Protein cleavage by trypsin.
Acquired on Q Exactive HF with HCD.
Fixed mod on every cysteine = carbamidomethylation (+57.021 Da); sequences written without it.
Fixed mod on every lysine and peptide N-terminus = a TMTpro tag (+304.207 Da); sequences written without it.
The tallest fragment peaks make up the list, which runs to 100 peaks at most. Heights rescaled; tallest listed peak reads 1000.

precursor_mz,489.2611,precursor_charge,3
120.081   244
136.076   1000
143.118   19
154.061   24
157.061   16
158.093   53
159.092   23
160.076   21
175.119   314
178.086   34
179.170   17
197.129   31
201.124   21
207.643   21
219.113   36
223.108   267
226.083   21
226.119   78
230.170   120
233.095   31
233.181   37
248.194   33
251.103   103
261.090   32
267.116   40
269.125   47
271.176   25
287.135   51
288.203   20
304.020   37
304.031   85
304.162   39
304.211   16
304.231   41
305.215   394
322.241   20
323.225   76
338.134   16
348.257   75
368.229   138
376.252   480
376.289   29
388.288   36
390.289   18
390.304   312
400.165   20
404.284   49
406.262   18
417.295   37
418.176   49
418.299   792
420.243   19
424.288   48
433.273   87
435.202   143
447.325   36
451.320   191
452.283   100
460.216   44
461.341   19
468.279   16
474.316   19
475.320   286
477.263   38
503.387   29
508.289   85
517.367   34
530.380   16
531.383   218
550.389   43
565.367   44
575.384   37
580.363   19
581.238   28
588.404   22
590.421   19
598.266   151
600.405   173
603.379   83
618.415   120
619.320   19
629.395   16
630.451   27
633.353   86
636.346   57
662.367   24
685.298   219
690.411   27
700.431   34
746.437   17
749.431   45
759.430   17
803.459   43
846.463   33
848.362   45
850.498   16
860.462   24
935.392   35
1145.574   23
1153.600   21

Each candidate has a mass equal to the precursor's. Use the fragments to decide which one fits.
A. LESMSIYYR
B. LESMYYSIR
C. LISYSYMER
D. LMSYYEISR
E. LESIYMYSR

Best fit: C

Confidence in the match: confident, 99%
Identified fragments: 136.076 immonium Y | 158.093 y1-NH3 | 175.119 y1 | 201.124 internal-IS | 223.108 internal-SY-CO | 233.095 internal-ME-CO | 251.103 internal-SY | 261.090 internal-ME | 287.135 y2-NH3 | 304.162 y2 | 305.215 cleaved tag | 338.134 internal-SYS | 390.304 a1 | 418.176 y3-NH3 | 418.299 b1 | 435.202 y3 | 503.387 a2 | 531.383 b2 | 581.238 y4-NH3 | 590.421 a3 | 598.266 y4 | 600.405 b3-H2O | 618.415 b3 | 685.298 y5 | 848.362 y6 | 850.498 b5-H2O | 935.392 y7